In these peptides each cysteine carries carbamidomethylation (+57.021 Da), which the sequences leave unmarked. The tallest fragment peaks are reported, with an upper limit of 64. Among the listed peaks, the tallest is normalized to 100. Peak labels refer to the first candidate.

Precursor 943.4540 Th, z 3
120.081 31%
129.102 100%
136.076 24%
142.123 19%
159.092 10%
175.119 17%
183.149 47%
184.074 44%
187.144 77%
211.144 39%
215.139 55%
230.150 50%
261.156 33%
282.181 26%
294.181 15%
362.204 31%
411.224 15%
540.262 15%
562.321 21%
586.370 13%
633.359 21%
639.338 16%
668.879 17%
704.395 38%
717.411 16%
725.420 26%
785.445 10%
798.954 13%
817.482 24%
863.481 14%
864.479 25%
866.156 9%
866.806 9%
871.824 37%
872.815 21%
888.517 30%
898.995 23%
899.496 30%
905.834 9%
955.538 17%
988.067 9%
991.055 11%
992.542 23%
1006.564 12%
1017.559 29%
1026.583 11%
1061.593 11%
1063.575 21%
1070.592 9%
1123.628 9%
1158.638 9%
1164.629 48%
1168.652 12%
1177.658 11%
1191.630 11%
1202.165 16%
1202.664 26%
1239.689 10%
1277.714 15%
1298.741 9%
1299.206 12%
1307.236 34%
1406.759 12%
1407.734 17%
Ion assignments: 175.119 -> y1; 586.370 -> y5; 717.411 -> y6; 864.479 -> y7; 992.542 -> y8; 1063.575 -> y9; 1191.630 -> y10; 215.139 -> b2; 187.144 -> a2; 120.081 -> Imm-F; 159.092 -> Imm-W
Shortlist:
1. TLEDQWSIMM(ox)VASEQAQFMANLIR: tentative, 50%
2. TLEDQWSIM(ox)MVASEQAQFMANLIR: tentative, 40%
Same sequence; the site is what is uncertain.

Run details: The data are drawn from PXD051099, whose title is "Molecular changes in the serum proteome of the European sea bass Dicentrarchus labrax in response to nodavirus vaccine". Sampled organism(s): Dicentrarchus labrax. Conditions of this sample: material: blood serum. The enzyme used for digestion was trypsin. The mass spectrometer used for acquisition was Orbitrap Exploris 480.